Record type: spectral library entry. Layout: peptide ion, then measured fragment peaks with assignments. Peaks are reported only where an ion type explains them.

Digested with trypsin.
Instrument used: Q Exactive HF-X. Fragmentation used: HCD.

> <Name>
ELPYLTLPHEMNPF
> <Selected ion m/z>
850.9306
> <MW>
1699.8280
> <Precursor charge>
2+
120.082;0.13 "immonium F"
136.078;0.09 "immonium Y"
215.142;0.36 "a2"
225.126;0.07 "b2-H2O"
233.131;0.43 "PY-CO internal"
235.122;0.07 "PH internal"
243.137;0.15 "b2"
261.127;0.46 "PY internal"
263.142;1.00 "y2"
322.180;0.08 "b3-H2O"
340.190;0.04 "b3"
364.166;0.06 "PHE internal"
374.212;0.23 "LPY internal"
377.186;0.07 "y3"
475.262;0.13 "a4"
485.244;0.07 "b4-H2O"
495.208;0.08 "PHEM internal"
503.255;0.07 "b4"
588.349;0.08 "PYLTL internal"
609.252;0.31 "PHEMN internal"
721.360;0.04 "y12-NH3++"
729.872;0.10 "y12++"
774.328;0.07 "y6"
871.386;0.46 "y7"
984.475;0.10 "y8"
1085.522;0.19 "y9"
1198.616;0.16 "y10"
1361.672;0.06 "y11"
1438.712;0.04 "b12"
Posterior probability: 99%

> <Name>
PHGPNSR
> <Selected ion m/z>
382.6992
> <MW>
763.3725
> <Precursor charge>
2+
110.073;0.27 "immonium H"
158.094;0.07 "y1-NH3"
175.121;0.12 "y1"
195.090;0.06 "HG internal"
207.127;0.19 "a2"
217.112;0.05 "b2-H2O"
235.122;0.60 "b2"
292.144;0.04 "b3"
325.167;0.09 "y6-H2O++"
334.172;0.83 "y6++"
373.690;0.14 "parent-H2O++"
473.253;0.18 "y4"
513.244;0.05 "y5-NH3"
530.276;1.00 "y5"
667.336;0.15 "y6"
Posterior probability: 90%

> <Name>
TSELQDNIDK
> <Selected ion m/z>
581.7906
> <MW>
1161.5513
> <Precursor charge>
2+
102.057;0.40 "immonium E"
129.104;1.00 "y1-H2O"
130.088;0.31 "y1-NH3"
147.115;0.68 "y1"
161.094;0.73 "a2"
171.079;0.49 "b2-H2O"
189.090;0.66 "b2"
244.133;0.27 "y2-H2O"
262.142;0.52 "y2"
300.123;0.65 "b3-H2O"
318.133;0.36 "b3"
343.165;0.27 "DNI internal"
489.276;0.22 "y4"
572.785;0.17 "parent-H2O++"
604.301;0.47 "y5"
715.337;0.32 "y6-NH3"
732.362;0.62 "y6"
845.447;0.70 "y7"
974.490;0.58 "y8"
1061.520;0.21 "y9"
Posterior probability: 99%

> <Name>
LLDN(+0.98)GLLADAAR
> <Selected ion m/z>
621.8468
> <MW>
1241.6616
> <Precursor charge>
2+
175.121;0.24 "y1"
199.183;1.00 "a2"
227.178;0.33 "b2"
317.197;0.22 "y3"
342.207;0.14 "b3"
401.171;0.11 "LDN(+0.98)G internal"
432.227;0.11 "y4"
503.263;0.33 "y5"
514.257;0.12 "b5"
616.350;0.51 "y6"
729.436;0.10 "y7"
786.459;0.33 "y8"
901.483;0.28 "y9"
1016.514;0.89 "y10"
Posterior probability: 99%

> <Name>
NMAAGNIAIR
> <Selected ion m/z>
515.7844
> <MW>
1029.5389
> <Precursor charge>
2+
104.055;0.11 "immonium M"
158.094;0.04 "y1-NH3"
175.121;0.24 "y1"
218.099;0.44 "a2"
229.067;0.10 "b2-NH3"
246.094;0.42 "b2"
271.179;0.05 "y2-NH3"
288.207;0.15 "y2"
300.105;0.09 "b3-NH3"
317.132;0.27 "b3"
342.216;0.03 "y3-NH3"
356.200;0.03 "AGNI internal"
359.245;0.08 "y3"
472.332;0.04 "y4"
586.373;0.05 "y5"
643.397;0.37 "y6"
714.436;0.63 "y7"
785.473;1.00 "y8"
Posterior probability: 99%